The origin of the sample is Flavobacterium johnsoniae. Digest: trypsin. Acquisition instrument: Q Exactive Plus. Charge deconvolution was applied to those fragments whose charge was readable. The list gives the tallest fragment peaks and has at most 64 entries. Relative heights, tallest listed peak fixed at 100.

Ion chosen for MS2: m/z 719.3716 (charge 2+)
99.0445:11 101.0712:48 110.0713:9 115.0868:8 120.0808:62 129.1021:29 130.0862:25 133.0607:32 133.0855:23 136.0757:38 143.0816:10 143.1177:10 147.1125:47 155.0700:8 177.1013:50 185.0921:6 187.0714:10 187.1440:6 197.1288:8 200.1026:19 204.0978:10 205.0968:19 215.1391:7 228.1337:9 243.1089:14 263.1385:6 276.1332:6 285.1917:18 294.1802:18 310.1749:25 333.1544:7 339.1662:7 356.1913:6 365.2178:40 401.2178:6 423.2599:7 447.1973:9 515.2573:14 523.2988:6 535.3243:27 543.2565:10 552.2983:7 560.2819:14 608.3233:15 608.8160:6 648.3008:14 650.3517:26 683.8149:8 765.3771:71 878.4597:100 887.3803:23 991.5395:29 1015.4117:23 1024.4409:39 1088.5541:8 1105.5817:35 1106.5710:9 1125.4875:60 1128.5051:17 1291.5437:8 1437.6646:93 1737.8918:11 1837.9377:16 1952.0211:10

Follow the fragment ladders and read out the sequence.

Charge 2+ and m/z 719.3716 put the neutral mass of the precursor at 1436.729 Da.

y series, reading in from the C-terminus, initial value water plus a proton (19.018):
y1 147.1125: +128.0947 = K
y2 294.1802: +147.0677 = F
y3 365.2178: +71.0376 = A
y5 535.3243: +170.1065 = possibly A + V, or G + L/I (order not shown)
y6 650.3517: +115.0274 = D
y7 765.3771: +115.0254 = D
y8 878.4597: +113.0826 = L/I
y9 991.5395: +113.0798 = L/I
y10 1105.5817: +114.0422 = N
Step from the final y ion to the whole peptide (MH+): 332.15 = a stretch that the mass alone does not identify

The b series is read from the N-terminus and starts from a proton (1.007):
b2 205.0968: +204.0895 = possibly F + G (order not shown)
b3 333.1544: +128.0576 = Q
b4 447.1973: +114.0429 = N
b5 560.2819: +113.0846 = L/I

Putting the steps together: [204.0895 Da]QNLLDD[170.1065 Da]AFK. This is not a full sequence. I and L are not distinguished.

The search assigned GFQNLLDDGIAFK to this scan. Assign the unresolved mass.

GF accounts for the 204.0895 gap (calc. 204.090).
GI accounts for the 170.1065 gap (calc. 170.106).
Whole peptide: calculated 1436.730 Da, measured 1436.729.

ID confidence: 99%
Assignments:
147.1125  y1
294.1802  y2
365.2178  y3
535.3243  y5
650.3517  y6
765.3771  y7
878.4597  y8
991.5395  y9
1105.5817  y10
205.0968  b2
333.1544  b3
447.1973  b4
560.2819  b5
129.1021  y1-H2O
130.0862  y1-NH3
1088.5541  y10-NH3
608.3233  y11-H2O 2+
608.8160  y11-NH3 2+
543.2565  b5-NH3
177.1013  a2
228.1337  internal NL
243.1089  internal QN
276.1332  internal FQ
356.1913  internal QNL
101.0712  imm(Q)
120.0808  imm(F)